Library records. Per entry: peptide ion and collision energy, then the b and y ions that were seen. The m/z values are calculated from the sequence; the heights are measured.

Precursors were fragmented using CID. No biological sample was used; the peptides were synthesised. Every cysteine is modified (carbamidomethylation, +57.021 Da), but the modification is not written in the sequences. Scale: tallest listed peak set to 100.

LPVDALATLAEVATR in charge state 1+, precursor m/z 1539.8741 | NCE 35
496.277 [1] [b5]
680.398 [1] [b7]
759.436 [1] [y7]
781.445 [1] [b8]
931.521 [1] [y9]
1044.605 [2] [y10]
1094.609 [1] [b11]
1115.642 [100] [y11]
1230.669 [8] [y12]
1329.737 [7] [y13]
1426.790 [3] [y14]

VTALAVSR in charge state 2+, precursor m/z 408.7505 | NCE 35
175.119 [6] [y1]
201.123 [36] [b2]
262.151 [12] [y2]
272.160 [6] [b3]
273.174 [1] [y5^2+]
308.692 [5] [y6^2+]
359.216 [4] [y7^2+]
361.219 [35] [y3]
385.245 [24] [b4]
432.257 [59] [y4]
456.282 [18] [b5]
545.341 [29] [y5]
555.350 [7] [b6]
616.378 [100] [y6]
642.382 [2] [b7]
717.425 [9] [y7]

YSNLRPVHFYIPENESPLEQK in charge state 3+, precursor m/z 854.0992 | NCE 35
484.259 [9] [b8^2+]
557.793 [28] [b9^2+]
585.786 [22] [y10^2+]
614.351 [6] [y5]
634.331 [3] [b5]
639.325 [56] [b10^2+]
642.328 [4] [y11^2+]
695.867 [100] [b11^2+]
701.383 [7] [y6]
723.859 [3] [y12^2+]
744.393 [2] [b12^2+]
797.393 [2] [y13^2+]
808.915 [3] [b13^2+]
830.452 [5] [b7]
865.923 [2] [y14^2+]
930.457 [8] [b15^2+]
944.468 [6] [y8]
963.983 [2] [y16^2+]
967.511 [9] [b8]
973.973 [6] [b16^2+]
1073.511 [3] [y9]
1079.042 [5] [b18^2+]
1114.579 [3] [b9]
1143.563 [12] [b19^2+]
1170.564 [93] [y10]
1207.592 [4] [b20^2+]
1277.643 [3] [b10]
1283.648 [6] [y11]
1390.727 [18] [b11]
1446.711 [4] [y12]
1593.780 [1] [y13]

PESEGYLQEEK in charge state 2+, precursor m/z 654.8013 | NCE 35
227.103 [21] [b2]
276.155 [5] [y2]
314.135 [7] [b3]
405.198 [7] [y3]
443.177 [10] [b4]
498.238 [2] [y8^2+]
500.199 [3] [b5]
533.257 [15] [y4]
606.275 [4] [y10^2+]
646.341 [60] [y5]
663.262 [4] [b6]
776.346 [6] [b7]
809.404 [16] [y6]
866.425 [45] [y7]
904.405 [7] [b8]
995.468 [16] [y8]
1033.447 [13] [b9]
1082.500 [100] [y9]
1162.490 [7] [b10]
1211.543 [13] [y10]

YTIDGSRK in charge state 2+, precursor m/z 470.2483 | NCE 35
147.113 [4] [y1]
224.137 [2] [y4^2+]
265.118 [41] [b2]
281.651 [3] [y5^2+]
303.214 [2] [y2]
338.193 [61] [y6^2+]
388.717 [47] [y7^2+]
390.246 [4] [y3]
397.196 [5] [b7^2+]
447.267 [84] [y4]
493.229 [25] [b4]
562.294 [81] [y5]
675.378 [100] [y6]
776.426 [10] [y7]
793.384 [9] [b7]

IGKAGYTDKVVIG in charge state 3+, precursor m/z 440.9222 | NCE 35
189.123 [9] [y2]
295.668 [2] [b6^2+]
346.192 [4] [b7^2+]
366.219 [3] [y7^2+]
403.706 [3] [b8^2+]
467.753 [1] [b9^2+]
515.355 [2] [y5]
517.287 [6] [b10^2+]
566.822 [100] [b11^2+]
575.827 [3] [y11^2+]
590.330 [5] [b6]
604.338 [36] [y12^2+]
623.364 [46] [b12^2+]
630.382 [7] [y6]
731.430 [2] [y7]

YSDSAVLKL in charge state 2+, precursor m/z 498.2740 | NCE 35
251.103 [33] [b2]
260.197 [40] [y2]
366.130 [11] [b3]
373.281 [33] [y3]
432.727 [13] [b8^2+]
453.162 [8] [b4]
472.349 [30] [y4]
524.199 [13] [b5]
543.386 [19] [y5]
623.267 [25] [b6]
630.419 [26] [y6]
736.351 [55] [b7]
745.445 [100] [y7]
832.477 [38] [y8]
864.446 [27] [b8]

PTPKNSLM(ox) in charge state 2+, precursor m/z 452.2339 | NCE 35
166.053 [6] [y1]
199.108 [31] [b2]
353.184 [17] [y6^2+]
403.707 [3] [y7^2+]
424.255 [2] [b4]
608.307 [1] [y5]
705.360 [100] [y6]
738.414 [8] [b7]
806.408 [2] [y7]